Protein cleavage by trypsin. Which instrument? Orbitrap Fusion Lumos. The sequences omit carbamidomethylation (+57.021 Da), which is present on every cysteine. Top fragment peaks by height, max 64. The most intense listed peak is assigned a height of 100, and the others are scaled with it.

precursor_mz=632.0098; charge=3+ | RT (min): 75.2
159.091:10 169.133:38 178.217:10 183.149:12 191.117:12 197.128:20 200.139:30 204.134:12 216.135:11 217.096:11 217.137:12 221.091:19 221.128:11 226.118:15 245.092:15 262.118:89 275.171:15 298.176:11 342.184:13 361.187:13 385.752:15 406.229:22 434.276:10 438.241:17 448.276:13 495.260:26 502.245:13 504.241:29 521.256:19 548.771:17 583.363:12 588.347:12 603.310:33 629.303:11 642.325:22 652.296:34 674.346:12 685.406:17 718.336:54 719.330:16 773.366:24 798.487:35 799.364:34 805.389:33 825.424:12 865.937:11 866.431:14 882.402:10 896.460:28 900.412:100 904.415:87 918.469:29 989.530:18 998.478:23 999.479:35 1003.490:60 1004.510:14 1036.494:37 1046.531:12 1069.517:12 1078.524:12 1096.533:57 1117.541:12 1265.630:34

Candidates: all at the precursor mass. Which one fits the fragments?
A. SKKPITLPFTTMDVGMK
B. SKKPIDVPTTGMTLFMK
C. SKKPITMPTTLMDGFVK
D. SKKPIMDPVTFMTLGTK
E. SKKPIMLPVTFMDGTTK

E
Series b and y, matched ions: 2 for A, 1 for B, 2 for C, 2 for D and 12 for E.

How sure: 0.99
Fragment assignments: y4+ 406.229, y5+ 521.256, y6+ 652.296, y7+ 799.364, y8+ 900.412, y9+ 999.479, y10+ 1096.533, y10++ 548.771, b2+ 216.135, b6+ 685.406, b7+ 798.487, b8++ 448.276, y8-H2O+ 882.402, y10-H2O+ 1078.524, internal-PVT 298.176, internal-PIM 342.184
Further peaks fit a co-eluting peptide: YGLSAHPVAPQMFGYAGK/3 at m/z 631.98, with y2+ 204.134, b2+ 221.091, y3+ 275.171, b6+ 629.303, y6+ 642.325, y7+ 773.366, b8+ 825.424, b9+ 896.460, y9+ 998.478, y10+ 1069.517, y12+ 1265.630